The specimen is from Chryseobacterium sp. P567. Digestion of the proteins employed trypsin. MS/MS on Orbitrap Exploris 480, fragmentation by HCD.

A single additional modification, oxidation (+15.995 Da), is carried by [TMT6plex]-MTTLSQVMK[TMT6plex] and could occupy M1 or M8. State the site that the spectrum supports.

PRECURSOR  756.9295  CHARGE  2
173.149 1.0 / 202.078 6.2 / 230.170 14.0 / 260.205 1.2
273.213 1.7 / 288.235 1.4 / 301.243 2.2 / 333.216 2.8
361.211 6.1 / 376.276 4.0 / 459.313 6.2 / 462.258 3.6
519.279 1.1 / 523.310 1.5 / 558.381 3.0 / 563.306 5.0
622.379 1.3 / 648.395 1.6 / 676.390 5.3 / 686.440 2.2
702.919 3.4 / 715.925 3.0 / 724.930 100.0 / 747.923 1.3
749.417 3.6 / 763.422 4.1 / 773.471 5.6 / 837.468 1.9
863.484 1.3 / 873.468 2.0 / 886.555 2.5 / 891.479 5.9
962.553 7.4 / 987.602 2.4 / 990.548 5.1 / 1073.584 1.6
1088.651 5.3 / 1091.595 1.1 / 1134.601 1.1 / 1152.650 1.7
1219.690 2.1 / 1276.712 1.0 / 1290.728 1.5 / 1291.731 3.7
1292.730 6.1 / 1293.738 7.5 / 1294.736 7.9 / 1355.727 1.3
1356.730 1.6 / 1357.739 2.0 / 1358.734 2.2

Assigned site M8: [TMT6plex]-MTTLSQVM[Oxidation]K[TMT6plex]. A fit to b1 at 361.211, b4 at 676.390 and b6 at 891.479 is obtained with M8 and not with M1.

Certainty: 99%
Peak identities:
m/z 230.170: whole tag
m/z 333.216: a1
m/z 361.211: b1
m/z 376.276: y1
m/z 459.313: y2-CH4SO
m/z 462.258: b2
m/z 523.310: y2
m/z 558.381: y3-CH4SO
m/z 563.306: b3
m/z 622.379: y3
m/z 648.395: a4
m/z 676.390: b4
m/z 686.440: y4-CH4SO
m/z 724.930: precursor-CH4SO++
m/z 747.923: precursor-H2O++
m/z 763.422: b5
m/z 773.471: y5-CH4SO
m/z 837.468: y5
m/z 863.484: a6
m/z 873.468: b6-H2O
m/z 886.555: y6-CH4SO
m/z 891.479: b6
m/z 962.553: a7
m/z 987.602: y7-CH4SO
m/z 990.548: b7
m/z 1073.584: b8-CH4SO
m/z 1088.651: y8-CH4SO
m/z 1152.650: y8